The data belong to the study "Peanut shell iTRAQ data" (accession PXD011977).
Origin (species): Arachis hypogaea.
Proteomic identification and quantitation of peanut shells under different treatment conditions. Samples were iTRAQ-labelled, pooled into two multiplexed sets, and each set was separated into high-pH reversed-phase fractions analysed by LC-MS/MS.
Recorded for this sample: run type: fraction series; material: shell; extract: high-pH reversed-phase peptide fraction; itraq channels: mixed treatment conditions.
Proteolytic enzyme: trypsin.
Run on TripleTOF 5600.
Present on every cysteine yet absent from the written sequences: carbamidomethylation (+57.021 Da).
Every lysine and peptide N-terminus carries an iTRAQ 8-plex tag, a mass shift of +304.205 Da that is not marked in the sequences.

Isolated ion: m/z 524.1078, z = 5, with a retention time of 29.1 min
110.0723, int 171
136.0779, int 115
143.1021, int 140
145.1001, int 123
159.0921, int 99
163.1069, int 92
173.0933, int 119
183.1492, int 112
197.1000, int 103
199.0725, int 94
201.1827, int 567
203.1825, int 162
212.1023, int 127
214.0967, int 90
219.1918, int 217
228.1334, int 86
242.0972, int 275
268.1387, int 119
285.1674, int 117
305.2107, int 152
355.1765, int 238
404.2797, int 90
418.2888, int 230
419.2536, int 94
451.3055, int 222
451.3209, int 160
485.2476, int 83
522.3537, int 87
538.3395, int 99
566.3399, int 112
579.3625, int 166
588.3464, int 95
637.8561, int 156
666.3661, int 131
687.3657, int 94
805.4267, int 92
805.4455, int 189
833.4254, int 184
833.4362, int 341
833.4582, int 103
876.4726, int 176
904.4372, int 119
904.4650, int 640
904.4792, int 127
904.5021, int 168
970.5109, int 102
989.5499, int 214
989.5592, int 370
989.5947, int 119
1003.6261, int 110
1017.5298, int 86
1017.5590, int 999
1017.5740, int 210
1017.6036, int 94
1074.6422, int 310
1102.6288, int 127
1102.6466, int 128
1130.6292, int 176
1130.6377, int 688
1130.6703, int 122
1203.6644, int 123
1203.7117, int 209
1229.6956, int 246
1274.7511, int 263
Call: NREEALLVLAEAGRPLEK
Estimated probability: 0.99
Modifications: only the fixed ones; Formula: C101[13C]14H198N32[15N]2O34; Calculated mass: 2615.5220 Da; Precursor mass error: -7.4 ppm; Share of listed intensity explained: 38%
Peak assignments: y1 451.3209; y6 1003.6261; y7 1074.6422; y8 1203.7117; y9 1274.7511; b1 419.2536; b4 833.4362; b5 904.4792; b6 1017.5590; b7 1130.6377; b8 1229.6956; b3-NH3 687.3657; a4 805.4455; a6 989.5592; a7 1102.6466; internal AGR 285.1674; tag ion 305.2107